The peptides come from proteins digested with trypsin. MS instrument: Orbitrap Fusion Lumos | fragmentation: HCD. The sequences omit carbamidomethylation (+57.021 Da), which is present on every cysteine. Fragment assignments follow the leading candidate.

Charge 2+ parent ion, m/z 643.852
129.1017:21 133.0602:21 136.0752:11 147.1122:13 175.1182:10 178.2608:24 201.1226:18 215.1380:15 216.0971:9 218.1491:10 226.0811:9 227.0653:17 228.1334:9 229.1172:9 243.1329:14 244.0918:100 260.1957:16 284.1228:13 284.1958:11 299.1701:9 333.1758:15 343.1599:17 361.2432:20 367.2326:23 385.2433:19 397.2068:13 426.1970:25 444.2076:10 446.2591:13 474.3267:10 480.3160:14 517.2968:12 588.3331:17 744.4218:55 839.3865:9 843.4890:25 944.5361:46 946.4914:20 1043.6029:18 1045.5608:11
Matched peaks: 147.1122 (y1) | 218.1491 (y2) | 333.1758 (y3) | 446.2591 (y4) | 517.2968 (y5) | 588.3331 (y6) | 744.4218 (y8) | 843.4890 (y9) | 944.5361 (y10) | 1043.6029 (y11) | 244.0918 (b2) | 343.1599 (b3) | 444.2076 (b4) | 129.1017 (y1-H2O) | 201.1226 (y2-NH3) | 226.0811 (b2-H2O) | 227.0653 (b2-NH3) | 426.1970 (b4-H2O) | 216.0971 (a2) | 228.1334 (int. QV) | 229.1172 (int. ID) | 299.1701 (int. GVAA)
Match: DQVTVGVAAIDAK
Confidence in the match: confident
Other candidates: -
Modified residues: none; Backbone bonds with an ion: 10 of 12; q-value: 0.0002; Precursor neutral mass: 1285.689 Da; Stretches of unproven order: D1-Q2, G6-V7